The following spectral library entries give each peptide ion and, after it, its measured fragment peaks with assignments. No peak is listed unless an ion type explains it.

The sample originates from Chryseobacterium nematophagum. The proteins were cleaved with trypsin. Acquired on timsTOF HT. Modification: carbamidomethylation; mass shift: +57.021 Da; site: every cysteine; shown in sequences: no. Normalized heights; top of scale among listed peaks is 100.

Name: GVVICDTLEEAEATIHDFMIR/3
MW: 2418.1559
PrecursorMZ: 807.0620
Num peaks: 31
256.168 6 b3
359.100 2 internal-CDT-H2O
369.249 5 b4
373.191 2 internal-VIC
377.111 2 internal-CDT
389.151 2 internal-ICD
409.705 1 y6²⁺
419.246 1 y3
490.197 4 internal-ICDT
529.280 2 b5
566.314 2 y4
681.340 5 y5
818.401 5 y6
888.432 3 y15²⁺
931.490 4 y7
1032.531 2 y8
1103.574 4 y9
1132.047 7 y19²⁺
1232.602 3 y10
1303.649 6 y11
1543.715 2 y13-H2O
1561.739 11 y13
1674.817 13 y14
1872.890 3 y16-H2O
1890.897 32 y16
2032.922 9 y17-H2O
2050.924 100 y17
2146.006 3 y18-H2O
2164.012 59 y18
2245.065 2 b20
2263.080 36 y19
Assignment confidence: firm, 99%